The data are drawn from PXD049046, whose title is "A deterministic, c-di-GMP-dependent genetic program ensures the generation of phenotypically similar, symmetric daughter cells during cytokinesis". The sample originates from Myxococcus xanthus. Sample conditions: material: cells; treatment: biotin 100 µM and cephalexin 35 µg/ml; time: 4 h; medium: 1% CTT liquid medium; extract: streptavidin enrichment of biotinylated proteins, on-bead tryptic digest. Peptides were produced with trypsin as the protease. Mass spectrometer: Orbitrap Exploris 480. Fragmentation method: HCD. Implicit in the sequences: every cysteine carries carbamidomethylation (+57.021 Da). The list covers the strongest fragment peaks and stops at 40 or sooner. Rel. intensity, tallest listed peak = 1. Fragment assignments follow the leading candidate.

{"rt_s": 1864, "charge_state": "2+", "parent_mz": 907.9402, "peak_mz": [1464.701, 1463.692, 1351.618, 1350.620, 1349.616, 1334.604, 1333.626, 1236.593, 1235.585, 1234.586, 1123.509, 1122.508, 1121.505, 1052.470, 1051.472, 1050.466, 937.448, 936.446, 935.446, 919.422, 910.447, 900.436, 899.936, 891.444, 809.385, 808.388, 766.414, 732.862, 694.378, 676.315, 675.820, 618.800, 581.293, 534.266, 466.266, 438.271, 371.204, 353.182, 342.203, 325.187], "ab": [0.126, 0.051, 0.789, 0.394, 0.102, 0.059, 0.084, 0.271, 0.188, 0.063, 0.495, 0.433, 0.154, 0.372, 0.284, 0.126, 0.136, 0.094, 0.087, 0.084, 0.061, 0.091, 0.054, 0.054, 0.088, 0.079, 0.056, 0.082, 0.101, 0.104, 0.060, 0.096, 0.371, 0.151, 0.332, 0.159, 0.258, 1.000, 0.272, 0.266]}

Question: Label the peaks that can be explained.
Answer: y3 at 371.20, y4 at 534.27, y7 at 935.45, y8 at 1050.47, y9 at 1121.51, y10 at 1234.59, y11 at 1349.62, b3 at 353.18, b4 at 466.27, b5 at 581.29, b6 at 694.38, a3 at 325.19, a4 at 438.27, internal-LID at 342.20, y7 isotope at 936.45

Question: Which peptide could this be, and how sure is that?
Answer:
  (pyro)-QQLIDLADQCLYHSK: confident

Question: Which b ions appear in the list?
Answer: b3, b4, b5 and b6.

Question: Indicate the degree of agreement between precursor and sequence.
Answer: The expected m/z is 907.9407, making the error -0.6 ppm.

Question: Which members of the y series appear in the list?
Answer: y3, y4, y7, y8, y9, y10 and y11.